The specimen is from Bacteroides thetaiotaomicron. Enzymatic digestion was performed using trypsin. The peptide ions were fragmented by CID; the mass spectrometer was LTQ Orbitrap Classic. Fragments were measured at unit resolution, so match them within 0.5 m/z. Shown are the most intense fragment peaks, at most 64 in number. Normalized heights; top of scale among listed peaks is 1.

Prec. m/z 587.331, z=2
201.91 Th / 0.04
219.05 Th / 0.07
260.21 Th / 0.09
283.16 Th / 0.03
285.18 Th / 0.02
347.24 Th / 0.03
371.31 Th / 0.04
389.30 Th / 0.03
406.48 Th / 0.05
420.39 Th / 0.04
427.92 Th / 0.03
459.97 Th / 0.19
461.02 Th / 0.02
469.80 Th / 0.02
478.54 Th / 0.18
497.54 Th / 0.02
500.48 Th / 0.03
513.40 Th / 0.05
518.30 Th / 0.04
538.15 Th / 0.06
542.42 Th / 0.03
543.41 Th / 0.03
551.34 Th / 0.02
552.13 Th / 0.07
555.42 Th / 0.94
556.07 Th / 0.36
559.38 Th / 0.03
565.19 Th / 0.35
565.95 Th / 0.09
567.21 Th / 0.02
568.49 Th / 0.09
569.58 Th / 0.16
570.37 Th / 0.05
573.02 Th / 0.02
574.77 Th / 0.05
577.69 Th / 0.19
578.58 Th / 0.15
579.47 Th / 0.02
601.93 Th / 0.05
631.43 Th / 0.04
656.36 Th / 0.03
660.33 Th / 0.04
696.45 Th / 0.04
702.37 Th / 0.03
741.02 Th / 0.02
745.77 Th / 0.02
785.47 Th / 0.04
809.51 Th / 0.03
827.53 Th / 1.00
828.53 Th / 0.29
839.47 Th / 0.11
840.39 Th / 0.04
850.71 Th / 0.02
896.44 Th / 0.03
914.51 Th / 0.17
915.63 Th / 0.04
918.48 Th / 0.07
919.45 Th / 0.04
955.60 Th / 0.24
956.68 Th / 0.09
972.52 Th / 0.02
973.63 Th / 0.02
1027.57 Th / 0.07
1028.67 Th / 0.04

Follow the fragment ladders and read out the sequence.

The neutral mass calculated from the precursor m/z 587.331 and charge 2+ is 1172.647 Da.

y-ion series, C-terminus onward, starting at 19.018 (water plus a proton):
y2 260.21: +241.19 = possibly K/Q + L/I (order not shown)
y3 389.30: +129.09 = E
y4 518.30: +129.00 = E
y5 631.43: +113.13 = L/I
y7 827.53: +196.10 = possibly P + V (order not shown)
y8 955.60: +128.07 = K/Q
Delta mass, final y ion to intact peptide (MH+): 218.05 = possibly A + F, or A + M(+15.99), or C + D, or M + S (order not shown)

Stepping through the b ions from the N-terminus, beginning from a proton (1.007):
b2 219.05: +218.04 = possibly A + F, or A + M(+15.99), or C + D, or M + S (order not shown)
b3 347.24: +128.19 = K/Q
b ion 656.36: +309.12 = residues left unassigned
b ion 785.47: +129.11 = E
b ion 914.51: +129.04 = E
b ion 1027.57: +113.06 = L/I
Taking water and the last b ion from MH+ leaves 128.07 = K/Q

The steps fix [218.04](K/Q)[196.10]LEEL(K/Q), where a mass stands for residues that they leave open. L stands for leucine or isoleucine, which have the same mass.

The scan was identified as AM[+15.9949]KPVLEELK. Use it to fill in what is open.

- AM[+15.9949]: calculated 218.073, observed 218.04
- PV: calculated 196.121, observed 196.10
Peptide mass: 1172.647 Da (calculated).

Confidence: 0.99
Annotated peaks:
mz,ion
219.05,b2
260.21,y2
347.24,b3
371.31,y3-18
389.30,y3
478.54,y8(2+)
518.30,y4
631.43,y5
656.36,b6
785.47,b7
809.51,y7-18
827.53,y7
828.53,y7 13C
896.44,b8-18
914.51,b8
915.63,b8 13C
955.60,y8
956.68,y8 13C
1027.57,b9
1028.67,b9 13C